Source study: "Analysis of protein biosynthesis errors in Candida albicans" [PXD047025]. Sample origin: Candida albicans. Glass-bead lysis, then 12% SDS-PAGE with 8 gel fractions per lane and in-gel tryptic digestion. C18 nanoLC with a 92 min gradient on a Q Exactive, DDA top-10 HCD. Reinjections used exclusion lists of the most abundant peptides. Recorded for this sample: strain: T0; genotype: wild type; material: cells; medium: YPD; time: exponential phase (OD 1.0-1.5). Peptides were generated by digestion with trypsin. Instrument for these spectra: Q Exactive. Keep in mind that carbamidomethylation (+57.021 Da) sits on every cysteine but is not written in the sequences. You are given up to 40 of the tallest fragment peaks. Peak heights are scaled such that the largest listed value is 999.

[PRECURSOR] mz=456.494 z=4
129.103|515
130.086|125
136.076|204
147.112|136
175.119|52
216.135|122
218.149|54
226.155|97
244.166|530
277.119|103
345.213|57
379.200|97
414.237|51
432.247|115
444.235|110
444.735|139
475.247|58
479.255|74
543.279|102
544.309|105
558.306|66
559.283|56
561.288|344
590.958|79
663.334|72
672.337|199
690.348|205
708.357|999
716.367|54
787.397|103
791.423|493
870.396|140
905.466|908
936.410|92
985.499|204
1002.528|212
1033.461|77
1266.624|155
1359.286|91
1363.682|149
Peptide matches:
1. SKASTSTKNPLFESTPK | high
Mods: none; Molecular formula: C79H131N21O28; Calculated monoisotopic mass: 1821.9472 Da; Matched intensity: 75%; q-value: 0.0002; Protein's organism: Candida albicans; Residues the ladder does not order: S1-K2, A3-T5, S6-T7
Annotation: 147.11 -> y1, 244.17 -> y2, 345.21 -> y3, 432.25 -> y4, 561.29 -> y5, 708.36 -> y6, 216.14 -> b2, 475.25 -> b5, 663.33 -> b7, 791.42 -> b8, 905.47 -> b9, 1002.53 -> b10, 558.31 -> b11(2+), 129.10 -> y1-18, 130.09 -> y1-17, 226.16 -> y2-18, 414.24 -> y4-18, 543.28 -> y5-18, 690.35 -> y6-18, 716.37 -> y13-18(2+), 444.24 -> b9-18(2+), 985.50 -> b10-17, 277.12 -> internal-FE